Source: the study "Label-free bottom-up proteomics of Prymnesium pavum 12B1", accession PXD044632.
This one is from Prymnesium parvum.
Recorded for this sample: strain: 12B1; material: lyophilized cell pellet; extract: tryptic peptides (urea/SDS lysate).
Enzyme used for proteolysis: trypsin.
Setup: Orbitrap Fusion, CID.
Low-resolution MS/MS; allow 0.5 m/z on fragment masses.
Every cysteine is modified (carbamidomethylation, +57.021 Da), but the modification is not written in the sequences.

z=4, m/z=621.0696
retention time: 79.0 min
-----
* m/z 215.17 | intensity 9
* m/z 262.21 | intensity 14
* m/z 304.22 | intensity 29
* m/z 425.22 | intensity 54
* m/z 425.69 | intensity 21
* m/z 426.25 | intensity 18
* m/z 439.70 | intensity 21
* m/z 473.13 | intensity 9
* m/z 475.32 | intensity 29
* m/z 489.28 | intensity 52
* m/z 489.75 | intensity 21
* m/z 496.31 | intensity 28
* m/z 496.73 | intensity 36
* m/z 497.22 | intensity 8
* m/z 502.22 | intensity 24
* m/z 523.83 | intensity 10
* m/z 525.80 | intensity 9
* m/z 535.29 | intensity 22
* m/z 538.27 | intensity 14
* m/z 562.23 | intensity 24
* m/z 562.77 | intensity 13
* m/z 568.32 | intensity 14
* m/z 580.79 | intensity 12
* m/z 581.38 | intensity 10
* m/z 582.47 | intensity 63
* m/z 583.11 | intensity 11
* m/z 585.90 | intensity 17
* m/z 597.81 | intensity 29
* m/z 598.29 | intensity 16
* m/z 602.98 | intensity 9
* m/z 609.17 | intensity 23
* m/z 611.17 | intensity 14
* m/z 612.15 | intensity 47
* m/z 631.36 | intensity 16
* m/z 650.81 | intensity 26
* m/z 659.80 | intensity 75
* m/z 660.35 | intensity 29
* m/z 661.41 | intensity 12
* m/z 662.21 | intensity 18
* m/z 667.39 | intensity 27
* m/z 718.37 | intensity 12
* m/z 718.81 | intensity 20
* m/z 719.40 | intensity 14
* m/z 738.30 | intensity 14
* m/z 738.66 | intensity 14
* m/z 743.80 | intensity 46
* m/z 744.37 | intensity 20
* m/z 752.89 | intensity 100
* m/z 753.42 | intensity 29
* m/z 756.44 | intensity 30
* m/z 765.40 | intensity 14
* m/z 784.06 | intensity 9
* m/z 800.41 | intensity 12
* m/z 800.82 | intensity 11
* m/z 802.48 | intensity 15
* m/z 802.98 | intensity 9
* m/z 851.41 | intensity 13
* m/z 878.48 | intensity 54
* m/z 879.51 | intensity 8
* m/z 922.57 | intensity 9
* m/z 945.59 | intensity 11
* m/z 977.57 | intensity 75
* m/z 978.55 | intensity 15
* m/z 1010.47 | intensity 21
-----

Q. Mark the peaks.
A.
* 304.22 = y2
* 945.59 = y8
* 631.36 = y11(2+)
* 659.80 = y12(2+)
* 752.89 = y13(2+)
* 802.48 = y14(2+)
* 215.17 = b2
* 765.40 = b7
* 878.48 = b8
* 977.57 = b9
* 489.28 = b9(2+)
* 582.47 = b10(2+)
* 611.17 = b11(2+)
* 562.23 = b5-18
* 425.22 = b4-18 or y7(2+)
* 879.51 = b8 isotope
* 978.55 = b9 isotope

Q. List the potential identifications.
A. ITDLHQGIVWGTNTPLTSKDER
Conf.: 0.99

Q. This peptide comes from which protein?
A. NAD-dependent epimerase/dehydratase domain-containing protein (AB1Y20_016626, A0AB34ID10), residues 257 to 278.

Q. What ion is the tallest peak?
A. That peak, m/z 752.89, is y13(2+): the last 13 residues (WGTNTPLTSKDER), charge 2+.

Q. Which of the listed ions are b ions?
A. b2, b7, b8, b9, b10 and b11.